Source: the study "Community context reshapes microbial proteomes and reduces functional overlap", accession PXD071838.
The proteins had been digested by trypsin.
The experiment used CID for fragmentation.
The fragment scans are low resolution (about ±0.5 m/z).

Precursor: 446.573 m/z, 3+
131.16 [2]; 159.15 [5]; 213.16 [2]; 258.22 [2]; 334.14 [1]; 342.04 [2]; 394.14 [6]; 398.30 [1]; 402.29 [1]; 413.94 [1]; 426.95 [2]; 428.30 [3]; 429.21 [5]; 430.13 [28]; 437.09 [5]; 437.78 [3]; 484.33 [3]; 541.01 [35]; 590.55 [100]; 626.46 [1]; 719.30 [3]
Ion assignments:
159.15  b2
258.22  b3
394.14  y10³⁺
426.95  y7²⁺
429.21  b8-H2O²⁺
430.13  b8-NH3²⁺
484.33  y8²⁺
541.01  y9²⁺
590.55  y10²⁺
Possible identities: {"SAVIDFNKTNTK": 0.90}
Modifications: none | Calculated mass: 1336.6987 Da | Backbone bonds with an ion: 4 of 11 | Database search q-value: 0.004 | From protein: ABC-type glycerol-3-phosphate transport system, substrate-binding protein (SAMN02745229_00490, A0A1M5T5D0) | Taxon: Butyrivibrio fibrisolvens | Measured neutral mass: 1336.697 Da | Order not shown by the fragments: S1-A2, F6-K12